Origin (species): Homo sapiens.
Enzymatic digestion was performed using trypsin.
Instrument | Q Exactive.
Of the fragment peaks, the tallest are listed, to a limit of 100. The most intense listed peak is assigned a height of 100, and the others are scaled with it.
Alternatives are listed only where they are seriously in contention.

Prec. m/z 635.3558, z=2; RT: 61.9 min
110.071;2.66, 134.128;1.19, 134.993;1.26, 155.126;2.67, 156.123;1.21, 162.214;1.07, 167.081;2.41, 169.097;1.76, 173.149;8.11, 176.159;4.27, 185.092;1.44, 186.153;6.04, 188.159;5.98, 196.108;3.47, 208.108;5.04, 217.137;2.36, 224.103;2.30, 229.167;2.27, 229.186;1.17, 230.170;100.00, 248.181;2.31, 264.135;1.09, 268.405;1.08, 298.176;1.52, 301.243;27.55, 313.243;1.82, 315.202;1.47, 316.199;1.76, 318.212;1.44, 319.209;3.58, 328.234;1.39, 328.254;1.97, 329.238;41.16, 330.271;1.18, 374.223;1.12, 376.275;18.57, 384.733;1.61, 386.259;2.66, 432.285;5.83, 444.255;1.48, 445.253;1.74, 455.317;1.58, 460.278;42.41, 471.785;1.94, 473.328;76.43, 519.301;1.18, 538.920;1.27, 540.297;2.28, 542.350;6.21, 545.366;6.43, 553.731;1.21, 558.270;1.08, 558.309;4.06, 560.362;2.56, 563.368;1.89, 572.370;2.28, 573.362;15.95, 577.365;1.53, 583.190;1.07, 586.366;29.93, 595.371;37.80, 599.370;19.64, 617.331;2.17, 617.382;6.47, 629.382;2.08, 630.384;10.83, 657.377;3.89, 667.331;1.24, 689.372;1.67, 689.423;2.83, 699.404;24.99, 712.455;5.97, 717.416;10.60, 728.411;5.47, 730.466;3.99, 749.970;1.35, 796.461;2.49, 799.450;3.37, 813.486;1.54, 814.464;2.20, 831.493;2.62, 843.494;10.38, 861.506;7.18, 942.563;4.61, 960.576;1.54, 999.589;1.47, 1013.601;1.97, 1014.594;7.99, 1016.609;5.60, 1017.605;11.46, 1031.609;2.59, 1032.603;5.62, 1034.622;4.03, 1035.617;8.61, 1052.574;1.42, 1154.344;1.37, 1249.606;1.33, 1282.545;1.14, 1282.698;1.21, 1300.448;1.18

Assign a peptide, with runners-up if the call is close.
[TMT6plex]-VMIGS[Phospho]PK[TMT6plex]
Probability correct: 0.99

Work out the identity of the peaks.
230.17 tag ion, 473.33 y2, 460.28 b2, 329.24 b1, 586.37 prec-H3PO4^2, 301.24 a1, 699.40 b5-H3PO4, 599.37 y4-H3PO4, 376.28 y1, 573.36 b3, 630.38 b4, 843.49 y6-H3PO4, 545.37 a3, 542.35 y3-H3PO4, 712.46 y5-H3PO4, 432.29 a2, 796.46 b6-H3PO4, 455.32 y2-H2O

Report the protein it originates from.
Tensin-3 (TNS3, Q68CZ2), residues 1437 to 1443.

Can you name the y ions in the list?
y1 and y2.